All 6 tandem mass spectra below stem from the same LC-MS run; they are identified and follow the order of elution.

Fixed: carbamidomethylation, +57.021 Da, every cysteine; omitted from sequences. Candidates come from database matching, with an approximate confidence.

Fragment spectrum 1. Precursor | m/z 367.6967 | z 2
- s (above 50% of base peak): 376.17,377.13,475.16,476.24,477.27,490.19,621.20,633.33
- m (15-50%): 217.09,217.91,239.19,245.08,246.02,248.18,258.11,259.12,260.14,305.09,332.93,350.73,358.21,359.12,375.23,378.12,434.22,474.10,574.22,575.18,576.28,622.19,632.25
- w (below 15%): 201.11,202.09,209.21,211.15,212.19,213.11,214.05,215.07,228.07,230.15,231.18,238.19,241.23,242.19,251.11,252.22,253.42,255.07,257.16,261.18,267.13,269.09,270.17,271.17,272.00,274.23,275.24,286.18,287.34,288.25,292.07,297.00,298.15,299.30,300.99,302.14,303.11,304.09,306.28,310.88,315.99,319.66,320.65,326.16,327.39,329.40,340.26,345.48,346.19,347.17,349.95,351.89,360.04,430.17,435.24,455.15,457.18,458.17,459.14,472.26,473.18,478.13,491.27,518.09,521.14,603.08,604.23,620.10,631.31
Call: LMNAGTK (confidence 95%)
Monoisotopic mass: 733.3793 Da; Error: -0.6 ppm; Taxon: Bacillus subtilis
Marked peaks: 217.09 a2 | 245.08 b2 | 248.18 y2 | 305.09 y3 | 376.17 y4 | 430.17 b4 | 490.19 y5 | 491.27 y5 13C | 604.23 y6-NH3 | 621.20 y6 | 622.19 y6 13C

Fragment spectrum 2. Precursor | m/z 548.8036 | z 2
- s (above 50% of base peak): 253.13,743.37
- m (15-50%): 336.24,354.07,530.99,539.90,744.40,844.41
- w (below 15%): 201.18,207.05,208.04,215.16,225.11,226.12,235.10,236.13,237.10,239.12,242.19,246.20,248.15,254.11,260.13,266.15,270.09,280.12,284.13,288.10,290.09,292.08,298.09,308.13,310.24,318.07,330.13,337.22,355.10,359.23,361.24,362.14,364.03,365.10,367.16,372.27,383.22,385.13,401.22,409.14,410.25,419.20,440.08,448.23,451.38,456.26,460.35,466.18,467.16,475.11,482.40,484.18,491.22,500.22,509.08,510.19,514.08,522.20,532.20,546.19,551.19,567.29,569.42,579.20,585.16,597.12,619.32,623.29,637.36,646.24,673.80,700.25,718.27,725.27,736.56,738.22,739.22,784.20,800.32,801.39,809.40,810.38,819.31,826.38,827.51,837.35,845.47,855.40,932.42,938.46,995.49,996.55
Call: DHTPVSVTLK (confidence 99%)
Monoisotopic mass: 1095.5924 Da; Error: +0.2 ppm; Taxon: Bacillus subtilis
Marked peaks: 225.11 a2 | 235.10 b2-H2O | 253.13 b2 | 260.13 y2 | 354.07 b3 | 355.10 b3 13C | 361.24 y3 | 362.14 y3 13C | 460.35 y4 | 482.40 y9-H2O++ | 539.90 precursor-H2O++ | 619.32 b6-H2O | 718.27 b7-H2O | 743.37 y7 | 744.40 y7 13C | 809.40 a8 | 819.31 b8-H2O | 837.35 b8 | 844.41 y8 | 845.47 y8 13C | 932.42 b9-H2O

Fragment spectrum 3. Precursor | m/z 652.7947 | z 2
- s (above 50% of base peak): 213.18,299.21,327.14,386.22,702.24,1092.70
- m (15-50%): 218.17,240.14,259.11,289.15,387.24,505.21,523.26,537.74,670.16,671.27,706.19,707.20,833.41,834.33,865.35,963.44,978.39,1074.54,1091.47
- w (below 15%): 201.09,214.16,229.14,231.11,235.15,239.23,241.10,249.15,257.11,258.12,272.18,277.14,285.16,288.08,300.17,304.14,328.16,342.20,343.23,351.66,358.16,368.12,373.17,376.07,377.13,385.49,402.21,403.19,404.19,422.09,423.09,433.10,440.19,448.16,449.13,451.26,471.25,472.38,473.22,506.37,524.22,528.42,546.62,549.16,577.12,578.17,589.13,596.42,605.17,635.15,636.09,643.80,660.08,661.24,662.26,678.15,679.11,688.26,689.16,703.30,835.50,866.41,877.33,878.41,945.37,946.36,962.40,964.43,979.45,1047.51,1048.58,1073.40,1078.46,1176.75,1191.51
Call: YYIYPGDEER (confidence 99%)
Monoisotopic mass: 1303.5721 Da; Error: +2.1 ppm; Taxon: Bacillus subtilis
Marked peaks: 299.21 a2 | 304.14 y2 | 327.14 b2 | 351.66 y6++ | 422.09 b3-H2O | 433.10 y3 | 440.19 b3 | 605.17 y5 | 643.80 precursor-H2O++ | 702.24 y6 | 703.30 y6 13C | 865.35 y7 | 866.41 y7 13C | 978.39 y8 | 979.45 y8 13C

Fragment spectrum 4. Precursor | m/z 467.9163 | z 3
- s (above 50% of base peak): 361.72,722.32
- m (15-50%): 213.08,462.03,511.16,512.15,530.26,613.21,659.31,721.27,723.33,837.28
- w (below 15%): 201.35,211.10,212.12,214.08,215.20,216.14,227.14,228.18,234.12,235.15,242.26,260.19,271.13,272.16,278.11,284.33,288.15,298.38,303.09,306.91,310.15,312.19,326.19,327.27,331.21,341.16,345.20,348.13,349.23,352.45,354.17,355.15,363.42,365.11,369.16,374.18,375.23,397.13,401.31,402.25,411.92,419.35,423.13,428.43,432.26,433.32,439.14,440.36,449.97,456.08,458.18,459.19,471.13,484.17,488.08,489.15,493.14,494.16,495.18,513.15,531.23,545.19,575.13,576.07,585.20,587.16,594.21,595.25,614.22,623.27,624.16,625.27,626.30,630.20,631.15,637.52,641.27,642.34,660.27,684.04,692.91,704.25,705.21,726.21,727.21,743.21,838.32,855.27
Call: QTRDELEELLR (confidence 99%)
Monoisotopic mass: 1400.7260 Da; Error: +0.8 ppm; Taxon: Bacillus subtilis
Marked peaks: 213.08 b2-NH3 | 288.15 y2 | 401.31 y3 | 402.25 y3 13C | 462.03 precursor-H2O+++ | 530.26 y4 | 531.23 y4 13C | 613.21 b5-NH3 | 630.20 b5 | 631.15 b5 13C | 659.31 y5 | 660.27 y5 13C

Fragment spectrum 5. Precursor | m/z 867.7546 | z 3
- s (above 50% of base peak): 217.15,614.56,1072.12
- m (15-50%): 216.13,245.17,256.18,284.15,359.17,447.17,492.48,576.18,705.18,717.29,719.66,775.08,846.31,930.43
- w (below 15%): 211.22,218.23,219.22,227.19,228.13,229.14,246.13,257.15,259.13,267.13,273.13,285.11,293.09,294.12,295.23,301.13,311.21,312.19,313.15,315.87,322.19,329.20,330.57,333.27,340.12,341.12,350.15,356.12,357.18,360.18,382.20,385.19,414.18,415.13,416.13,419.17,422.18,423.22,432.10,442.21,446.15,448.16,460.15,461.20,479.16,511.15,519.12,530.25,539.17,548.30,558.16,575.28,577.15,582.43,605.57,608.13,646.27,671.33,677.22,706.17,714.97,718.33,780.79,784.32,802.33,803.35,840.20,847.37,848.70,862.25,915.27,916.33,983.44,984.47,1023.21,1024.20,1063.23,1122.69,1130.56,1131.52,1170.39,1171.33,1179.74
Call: MINTPWYEEPIPFHEAAEIGTR (confidence 99%)
Monoisotopic mass: 2600.2370 Da; Error: +1.9 ppm; Taxon: Bacillus subtilis
Marked peaks: 217.15 a2 | 245.17 b2 | 333.27 y3 | 359.17 b3 | 360.18 b3 13C | 446.15 y4 | 460.15 b4 | 461.20 b4 13C | 492.48 y9++ | 539.17 b5-H2O | 575.28 y5 | 614.56 y11++ | 646.27 y6 | 714.97 y18+++ | 717.29 y7 | 718.33 y7 13C | 719.66 y13++ | 775.08 y14-H2O++ | 846.31 y8 | 847.37 y8 13C | 848.70 y15++ | 930.43 y16++ | 983.44 y9 | 984.47 y9 13C | 1023.21 y17++ | 1130.56 y10 | 1131.52 y10 13C

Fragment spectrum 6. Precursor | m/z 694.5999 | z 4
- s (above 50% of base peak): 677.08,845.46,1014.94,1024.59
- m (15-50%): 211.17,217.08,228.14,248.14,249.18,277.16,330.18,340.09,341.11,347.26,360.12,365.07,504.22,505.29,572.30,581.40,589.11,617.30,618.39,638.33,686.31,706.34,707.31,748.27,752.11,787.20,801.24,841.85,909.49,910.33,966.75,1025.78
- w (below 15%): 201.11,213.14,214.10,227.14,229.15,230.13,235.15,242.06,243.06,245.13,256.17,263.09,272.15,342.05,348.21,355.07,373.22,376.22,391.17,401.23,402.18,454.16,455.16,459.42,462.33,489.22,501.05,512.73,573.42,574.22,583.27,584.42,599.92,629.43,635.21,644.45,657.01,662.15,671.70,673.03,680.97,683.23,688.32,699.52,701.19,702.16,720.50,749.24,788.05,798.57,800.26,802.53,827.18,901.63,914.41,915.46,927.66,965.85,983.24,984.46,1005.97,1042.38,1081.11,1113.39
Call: LYVQIMPLEDANTYRFDPFDVTK (confidence 99%)
Monoisotopic mass: 2774.3626 Da; Error: +2.9 ppm; Taxon: Bacillus subtilis
Marked peaks: 248.14 y2 | 249.18 a2 | 277.16 b2 | 330.18 y3-NH3 | 347.26 y3 | 376.22 b3 | 462.33 y4 | 504.22 b4 | 505.29 b4 13C | 617.30 b5 | 618.39 b5 13C | 644.45 y10++ or y16+++ | 677.08 y17+++ | 688.32 y6-H2O | 706.34 y6 | 707.31 y6 13C | 845.46 b7 | 909.49 y15++ | 965.85 y16++ | 1014.94 y17++

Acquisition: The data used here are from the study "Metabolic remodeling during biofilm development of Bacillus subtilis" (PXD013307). The sample is from Bacillus subtilis subsp. subtilis NCIB 3610 = ATCC 6051 = DSM 10. Recorded for this sample: strain: NCIB 3610; material: pellicle biofilm cells; time: 28 h. Protein cleavage by trypsin. The fragments were produced by HCD. Fragment masses are of low resolution, good to about 0.5 m/z.